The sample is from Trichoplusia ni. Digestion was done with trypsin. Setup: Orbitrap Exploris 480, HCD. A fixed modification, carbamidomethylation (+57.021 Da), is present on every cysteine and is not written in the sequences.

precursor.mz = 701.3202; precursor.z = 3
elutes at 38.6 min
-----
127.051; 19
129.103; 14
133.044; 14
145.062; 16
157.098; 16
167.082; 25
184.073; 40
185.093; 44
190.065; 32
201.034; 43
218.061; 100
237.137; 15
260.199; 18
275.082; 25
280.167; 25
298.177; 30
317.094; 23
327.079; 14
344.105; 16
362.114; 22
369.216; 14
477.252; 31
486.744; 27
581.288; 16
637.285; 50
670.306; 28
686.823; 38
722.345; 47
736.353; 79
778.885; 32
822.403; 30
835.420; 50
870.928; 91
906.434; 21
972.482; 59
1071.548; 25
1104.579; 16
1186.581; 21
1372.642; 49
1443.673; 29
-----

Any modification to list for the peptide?
No.

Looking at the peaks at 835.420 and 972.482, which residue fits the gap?
The gap equals 137.062 and corresponds to histidine (H), which has a residue mass of 137.059.

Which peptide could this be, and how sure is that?
GCGSPSLAGEDVHVVCGCLK
Certainty: secure

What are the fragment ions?
260.199 y2, 477.252 y4, 637.285 y5, 736.353 y6, 835.420 y7, 972.482 y8, 486.744 y8++, 1071.548 y9, 1186.581 y10, 1372.642 y12, 686.823 y12++, 1443.673 y13, 722.345 y13++, 778.885 y14++, 822.403 y15++, 870.928 y16++, 218.061 b2, 275.082 b3, 362.114 b4, 129.103 y1-H2O, 344.105 b4-H2O, 190.065 a2, 127.051 int. GS-H2O, 145.062 int. GS, 157.098 int. SP-CO, 167.082 int. SP-H2O, 185.093 int. SP, 237.137 int. VH, 280.167 int. PSL-H2O, 298.177 int. PSL, 369.216 int. PSLA, 133.044 C(cam) immonium